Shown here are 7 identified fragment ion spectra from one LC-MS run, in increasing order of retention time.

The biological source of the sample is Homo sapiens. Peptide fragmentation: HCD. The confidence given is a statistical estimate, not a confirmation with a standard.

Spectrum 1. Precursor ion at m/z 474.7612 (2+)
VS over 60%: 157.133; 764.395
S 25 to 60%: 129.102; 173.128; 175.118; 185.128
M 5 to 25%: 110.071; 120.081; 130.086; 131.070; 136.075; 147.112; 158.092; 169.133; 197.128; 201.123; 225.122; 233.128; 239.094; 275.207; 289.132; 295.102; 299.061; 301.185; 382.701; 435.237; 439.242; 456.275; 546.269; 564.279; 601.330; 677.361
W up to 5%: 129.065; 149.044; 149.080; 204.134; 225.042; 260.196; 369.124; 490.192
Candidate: ALSLEC(cam)KK
Confidence in the match: 99%
Other contenders: none in contention
Species: Homo sapiens
Neutral mass: 947.508 Da
Peak identities:
129.102	y1-H2O
130.086	y1-NH3
147.112	y1
157.133	a2
173.128	internal LS-CO
185.128	b2
201.123	internal LS
275.207	y2
289.132	internal C(cam)K
382.701	y6^2
435.237	y3
439.242	y7^2
490.192	internal SLEC(cam)
546.269	y4-H2O
564.279	y4
677.361	y5
764.395	y6

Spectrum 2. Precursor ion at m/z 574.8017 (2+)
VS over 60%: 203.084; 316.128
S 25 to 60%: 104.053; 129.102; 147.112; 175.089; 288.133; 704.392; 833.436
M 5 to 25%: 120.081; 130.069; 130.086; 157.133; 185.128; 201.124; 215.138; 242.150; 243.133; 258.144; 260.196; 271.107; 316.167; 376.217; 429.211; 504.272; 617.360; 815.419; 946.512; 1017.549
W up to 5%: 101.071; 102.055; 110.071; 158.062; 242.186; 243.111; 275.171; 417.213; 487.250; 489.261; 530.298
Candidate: MALESLQTQK
Confidence in the match: 99%
Other contenders: none in contention
Species: Homo sapiens
Neutral mass: 1147.589 Da
Peak identities:
101.071	imm Q
102.055	imm E
104.053	imm M
129.102	y1-H2O
130.086	y1-NH3
147.112	y1
157.133	internal AL-CO
175.089	a2
185.128	internal AL
201.124	internal SL
203.084	b2
215.138	internal LE-CO
242.150	internal LQ
243.133	internal LE
258.144	y2-NH3
275.171	y2
316.167	b3
376.217	y3
487.250	y4-NH3
504.272	y4
617.360	y5
704.392	y6
815.419	y7-H2O
833.436	y7
946.512	y8
1017.549	y9

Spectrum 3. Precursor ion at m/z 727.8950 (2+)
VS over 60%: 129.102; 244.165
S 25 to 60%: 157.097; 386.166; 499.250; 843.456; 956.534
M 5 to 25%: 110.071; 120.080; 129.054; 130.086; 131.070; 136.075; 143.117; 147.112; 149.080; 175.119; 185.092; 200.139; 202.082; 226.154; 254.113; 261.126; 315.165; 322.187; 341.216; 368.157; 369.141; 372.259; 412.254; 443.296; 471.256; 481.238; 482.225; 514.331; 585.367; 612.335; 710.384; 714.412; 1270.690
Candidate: PSSNLLEEAAAKPK
Confidence in the match: 99%
Other contenders: none in contention
Species: Homo sapiens
Neutral mass: 1453.775 Da
Peak identities:
129.102	y1-H2O
130.086	y1-NH3
147.112	y1
157.097	a2
185.092	b2
200.139	internal AK
202.082	internal SN
226.154	y2-H2O
244.165	y2
254.113	b3-H2O
315.165	internal SNL
341.216	internal NLL
368.157	b4-H2O
369.141	b4-NH3
372.259	y3
386.166	b4
443.296	y4
471.256	a5
481.238	b5-H2O
482.225	b5-NH3
499.250	b5
514.331	y5
585.367	y6
612.335	b6
714.412	y7
843.456	y8
956.534	y9
1270.690	y12

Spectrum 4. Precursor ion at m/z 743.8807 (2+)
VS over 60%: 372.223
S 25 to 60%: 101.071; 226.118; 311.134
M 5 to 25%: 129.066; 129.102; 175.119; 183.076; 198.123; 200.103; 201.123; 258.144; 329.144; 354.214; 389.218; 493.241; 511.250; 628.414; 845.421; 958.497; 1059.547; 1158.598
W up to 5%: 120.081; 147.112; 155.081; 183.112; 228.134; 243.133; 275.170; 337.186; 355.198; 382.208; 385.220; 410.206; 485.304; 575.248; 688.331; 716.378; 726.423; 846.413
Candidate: EAQVTLEC(cam)AIPQK
Confidence in the match: 99%
Other contenders: none in contention
Species: Homo sapiens
Neutral mass: 1485.747 Da
Peak identities:
101.071	imm Q
129.102	y1-H2O
147.112	y1
183.076	b2-H2O
183.112	internal VT-H2O
198.123	internal PQ-CO
200.103	internal AQ
201.123	internal VT
226.118	internal PQ
228.134	internal QV
243.133	internal LE
258.144	y2-NH3
275.170	y2
311.134	b3-H2O
329.144	b3
354.214	y3-H2O
355.198	y3-NH3
372.223	y3
410.206	b4-H2O
485.304	y4
511.250	b5-H2O
716.378	y6
845.421	y7
958.497	y8
1059.547	y9

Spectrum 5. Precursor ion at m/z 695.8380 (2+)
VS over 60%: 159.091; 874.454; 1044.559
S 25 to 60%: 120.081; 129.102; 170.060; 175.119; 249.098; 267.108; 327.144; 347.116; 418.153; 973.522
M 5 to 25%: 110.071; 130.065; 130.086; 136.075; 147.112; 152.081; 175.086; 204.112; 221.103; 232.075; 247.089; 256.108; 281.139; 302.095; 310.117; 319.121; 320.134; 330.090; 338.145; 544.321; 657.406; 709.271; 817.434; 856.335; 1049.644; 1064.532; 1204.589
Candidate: WC(cam)AVGC(cam)IQQLR
Confidence in the match: 99%
Other contenders: none in contention
Species: Homo sapiens
Neutral mass: 1389.661 Da
Peak identities:
159.091	imm W
175.119	y1
232.075	internal C(cam)A
319.121	a2
347.116	b2
418.153	b3
544.321	y4
657.406	y5
817.434	y6
874.454	y7
973.522	y8
1044.559	y9
1204.589	y10

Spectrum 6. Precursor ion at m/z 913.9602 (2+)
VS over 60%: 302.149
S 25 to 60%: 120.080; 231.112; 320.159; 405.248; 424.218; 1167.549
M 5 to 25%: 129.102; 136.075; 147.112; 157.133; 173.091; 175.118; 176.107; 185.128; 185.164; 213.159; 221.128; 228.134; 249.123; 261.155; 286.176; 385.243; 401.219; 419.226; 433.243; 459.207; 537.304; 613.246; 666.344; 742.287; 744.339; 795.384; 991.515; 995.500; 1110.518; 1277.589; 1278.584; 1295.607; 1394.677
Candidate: FTAIVQGDSLEEIYNK
Confidence in the match: 99%
Other contenders: none in contention
Species: Homo sapiens
Neutral mass: 1825.906 Da
Peak identities:
120.080	imm F
129.102	y1-H2O
136.075	imm Y
147.112	y1
157.133	internal AI-CO
173.091	internal TA
185.128	internal AI
185.164	internal IV-CO
213.159	internal IV
221.128	a2
228.134	internal VQ
231.112	b2-H2O
249.123	b2
261.155	y2
286.176	internal TAI
302.149	b3-H2O
320.159	b3
385.243	internal TAIV
405.248	a4
424.218	y3
433.243	b4
459.207	internal SLEE
537.304	y4
666.344	y5
795.384	y6
995.500	y8
1110.518	y9
1167.549	y10
1277.589	y11-H2O
1278.584	y11-NH3
1295.607	y11
1394.677	y12

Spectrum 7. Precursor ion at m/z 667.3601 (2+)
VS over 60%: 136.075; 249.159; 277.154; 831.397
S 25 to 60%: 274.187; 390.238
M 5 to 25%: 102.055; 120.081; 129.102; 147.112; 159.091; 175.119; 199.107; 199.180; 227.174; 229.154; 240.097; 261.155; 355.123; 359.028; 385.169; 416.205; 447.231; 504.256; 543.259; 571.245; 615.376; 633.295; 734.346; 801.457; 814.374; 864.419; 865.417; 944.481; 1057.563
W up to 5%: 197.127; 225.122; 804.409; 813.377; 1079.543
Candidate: YILLPTEGWNK
Confidence in the match: 99%
Other contenders: none in contention
Species: Homo sapiens
Neutral mass: 1332.706 Da
Peak identities:
102.055	imm E
129.102	y1-H2O
136.075	imm Y
147.112	y1
159.091	imm W
199.107	internal PT
199.180	internal IL-CO
227.174	internal IL
249.159	a2
261.155	y2
277.154	b2
385.169	internal PTEG
390.238	b3
416.205	y7^2
447.231	y3
504.256	y4
633.295	y5
734.346	y6
814.374	y7-NH3
831.397	y7
944.481	y8
1057.563	y9